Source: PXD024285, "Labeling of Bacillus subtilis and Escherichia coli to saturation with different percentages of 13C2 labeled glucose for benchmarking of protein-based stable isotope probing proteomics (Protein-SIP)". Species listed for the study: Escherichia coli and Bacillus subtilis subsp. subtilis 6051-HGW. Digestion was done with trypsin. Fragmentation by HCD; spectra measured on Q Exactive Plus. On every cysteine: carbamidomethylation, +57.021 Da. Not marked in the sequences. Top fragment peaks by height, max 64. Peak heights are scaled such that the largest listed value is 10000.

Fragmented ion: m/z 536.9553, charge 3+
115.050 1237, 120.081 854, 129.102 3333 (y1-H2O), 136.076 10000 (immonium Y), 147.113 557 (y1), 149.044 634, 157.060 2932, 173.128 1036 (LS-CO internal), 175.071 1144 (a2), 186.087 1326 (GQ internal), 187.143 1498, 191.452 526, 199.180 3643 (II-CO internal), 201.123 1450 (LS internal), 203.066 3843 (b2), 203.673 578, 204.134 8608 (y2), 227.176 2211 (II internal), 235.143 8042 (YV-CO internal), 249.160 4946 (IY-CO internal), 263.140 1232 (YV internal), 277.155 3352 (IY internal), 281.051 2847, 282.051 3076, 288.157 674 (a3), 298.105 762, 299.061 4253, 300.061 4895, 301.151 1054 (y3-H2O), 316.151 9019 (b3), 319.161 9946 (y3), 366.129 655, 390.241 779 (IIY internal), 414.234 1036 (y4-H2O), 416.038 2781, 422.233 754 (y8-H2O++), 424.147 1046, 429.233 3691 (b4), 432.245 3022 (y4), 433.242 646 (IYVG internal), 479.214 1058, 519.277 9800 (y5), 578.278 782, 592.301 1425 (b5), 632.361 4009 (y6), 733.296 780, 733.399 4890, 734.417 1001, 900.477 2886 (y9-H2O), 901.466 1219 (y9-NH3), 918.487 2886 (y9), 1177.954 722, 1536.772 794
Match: SDIIYVGQTLSIN[Deamidated]GK
How sure: 0.99
Calculated mass: 1607.8407 Da
Error: +2.1 ppm
Cleavages seen: 11 of 14
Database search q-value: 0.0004
From protein: Probable peptidoglycan endopeptidase LytE (lytE, P54421)
Protein's organism: Bacillus subtilis
Observed mass: 1607.844 Da
Order not fixed by the main ion series: S1-D2, G7-T9